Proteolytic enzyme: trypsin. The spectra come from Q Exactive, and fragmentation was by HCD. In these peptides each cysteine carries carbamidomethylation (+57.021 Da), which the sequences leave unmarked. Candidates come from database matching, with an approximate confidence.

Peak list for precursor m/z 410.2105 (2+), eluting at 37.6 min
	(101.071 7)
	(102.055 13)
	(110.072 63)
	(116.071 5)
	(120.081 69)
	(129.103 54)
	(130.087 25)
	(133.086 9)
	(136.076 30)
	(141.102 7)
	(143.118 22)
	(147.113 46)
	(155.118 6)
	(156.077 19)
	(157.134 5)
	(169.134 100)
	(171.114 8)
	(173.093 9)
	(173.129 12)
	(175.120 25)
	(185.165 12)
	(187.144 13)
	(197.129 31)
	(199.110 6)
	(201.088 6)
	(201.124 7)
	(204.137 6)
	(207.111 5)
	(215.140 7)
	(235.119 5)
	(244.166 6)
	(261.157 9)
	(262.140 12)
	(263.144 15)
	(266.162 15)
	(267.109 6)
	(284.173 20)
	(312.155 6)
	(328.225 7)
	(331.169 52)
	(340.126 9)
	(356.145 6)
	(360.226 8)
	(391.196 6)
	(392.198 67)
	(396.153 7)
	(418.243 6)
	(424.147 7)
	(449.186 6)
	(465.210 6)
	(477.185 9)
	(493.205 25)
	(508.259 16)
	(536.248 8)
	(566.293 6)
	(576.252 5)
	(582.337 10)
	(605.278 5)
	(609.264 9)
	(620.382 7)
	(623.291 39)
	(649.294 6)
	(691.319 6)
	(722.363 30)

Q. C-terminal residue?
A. Lysine, symbol K.

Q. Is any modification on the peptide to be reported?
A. Modifications to report: none.

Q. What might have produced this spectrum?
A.
  PVDSHHK 98%

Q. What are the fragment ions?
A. 110.07 immonium H; 129.10 y1-18; 130.09 y1-17; 147.11 y1; 169.13 a2; 197.13 b2; 266.16 y2-18; 284.17 y2; 312.16 b3; 340.13 int(DSH); 477.19 int(DSHH); 508.26 y4; 536.25 b5; 605.28 y5-18; 623.29 y5; 722.36 y6